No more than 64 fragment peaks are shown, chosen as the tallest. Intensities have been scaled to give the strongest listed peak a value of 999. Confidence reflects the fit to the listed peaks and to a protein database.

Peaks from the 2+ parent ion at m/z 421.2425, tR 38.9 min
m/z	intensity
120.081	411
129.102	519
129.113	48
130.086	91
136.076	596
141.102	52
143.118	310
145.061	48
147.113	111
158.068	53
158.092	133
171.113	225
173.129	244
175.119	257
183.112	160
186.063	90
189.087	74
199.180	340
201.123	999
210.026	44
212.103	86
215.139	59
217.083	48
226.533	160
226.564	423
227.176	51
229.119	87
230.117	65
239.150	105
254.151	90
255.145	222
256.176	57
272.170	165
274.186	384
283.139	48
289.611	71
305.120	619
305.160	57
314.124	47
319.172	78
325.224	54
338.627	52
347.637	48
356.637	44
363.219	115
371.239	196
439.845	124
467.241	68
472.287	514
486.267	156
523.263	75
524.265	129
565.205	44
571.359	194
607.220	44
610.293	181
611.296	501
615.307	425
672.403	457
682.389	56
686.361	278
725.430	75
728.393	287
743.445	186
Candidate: ILEDVPR (confidence 99%)
Mods: none
Elemental formula: C37H64N10O12
Calculated mass: 840.4705 Da
Mass error: -0.1 ppm
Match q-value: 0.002
Protein: DUF3798 domain-containing protein (CBS1_05965, A0ABX5QSL4)
Protein's organism: Fervidobacterium changbaicum
Observed mass: 840.470 Da
Cleavage: one end was not made by the enzyme
Order not fixed by the main ion series: none
Fragment matches: 129.113 (imm. R) | 158.092 (y1-NH3) | 175.119 (y1) | 199.180 (a2) | 227.176 (b2) | 255.145 (y2-NH3) | 272.170 (y2) | 371.239 (y3) | 486.267 (y4) | 615.307 (y5) | 728.393 (y6)

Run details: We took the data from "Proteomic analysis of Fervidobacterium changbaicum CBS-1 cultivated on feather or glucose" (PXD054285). The sample was prepared from Fervidobacterium changbaicum. Conditions of this sample: strain: CBS-1; genome: CP026721. The digestion used trypsin. What were the spectra measured on? Orbitrap Exploris 480.